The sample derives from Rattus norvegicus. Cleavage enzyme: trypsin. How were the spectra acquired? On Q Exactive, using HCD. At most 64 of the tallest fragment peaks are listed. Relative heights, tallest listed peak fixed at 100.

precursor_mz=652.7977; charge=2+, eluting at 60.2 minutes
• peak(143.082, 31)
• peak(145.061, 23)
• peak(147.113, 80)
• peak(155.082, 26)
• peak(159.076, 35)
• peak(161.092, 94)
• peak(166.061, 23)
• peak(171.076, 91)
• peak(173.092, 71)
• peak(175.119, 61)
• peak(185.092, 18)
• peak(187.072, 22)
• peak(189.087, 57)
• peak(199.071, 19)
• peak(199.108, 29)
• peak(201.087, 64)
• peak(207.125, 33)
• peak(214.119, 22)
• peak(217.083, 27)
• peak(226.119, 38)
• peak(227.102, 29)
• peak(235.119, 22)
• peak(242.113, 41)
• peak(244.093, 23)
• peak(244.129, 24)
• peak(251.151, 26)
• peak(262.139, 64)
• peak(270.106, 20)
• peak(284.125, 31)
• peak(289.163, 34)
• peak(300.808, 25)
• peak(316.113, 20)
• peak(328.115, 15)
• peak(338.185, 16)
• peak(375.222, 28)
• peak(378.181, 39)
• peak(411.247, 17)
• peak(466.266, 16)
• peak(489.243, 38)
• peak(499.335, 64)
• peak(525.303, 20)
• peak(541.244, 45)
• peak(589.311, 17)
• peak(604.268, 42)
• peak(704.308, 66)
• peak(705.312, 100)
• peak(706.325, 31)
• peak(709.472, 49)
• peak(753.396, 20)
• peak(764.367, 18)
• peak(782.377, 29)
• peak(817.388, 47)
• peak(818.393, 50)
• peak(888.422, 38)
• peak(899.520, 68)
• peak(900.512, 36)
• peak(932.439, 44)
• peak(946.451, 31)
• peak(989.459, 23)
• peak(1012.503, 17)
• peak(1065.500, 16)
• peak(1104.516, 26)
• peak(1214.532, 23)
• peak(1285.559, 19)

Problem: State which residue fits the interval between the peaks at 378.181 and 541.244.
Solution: Spacing 163.063 -> tyrosine (Y), residue mass 163.063.

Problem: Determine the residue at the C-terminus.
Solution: The residue is lysine (K).

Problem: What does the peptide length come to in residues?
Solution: A total of 11 residues.

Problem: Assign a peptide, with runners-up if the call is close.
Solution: AEDTAIYYC[Carbamidomethyl]AK
How sure: secure
Alternatives: none found

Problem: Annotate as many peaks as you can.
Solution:
147.113,y1
378.181,y3
541.244,y4
704.308,y5
817.388,y6
888.422,y7
201.087,b2
316.113,b3
173.092,a2
818.393,y6 iso1
Likely interfering peptide: IHSVNSGSPEGALTDAENR [z=3] - y1 175.119, b2 251.151, y2 289.163, b3 338.185, y4 489.243, y5 604.268, y6 705.312, b8 782.377, b11 1065.500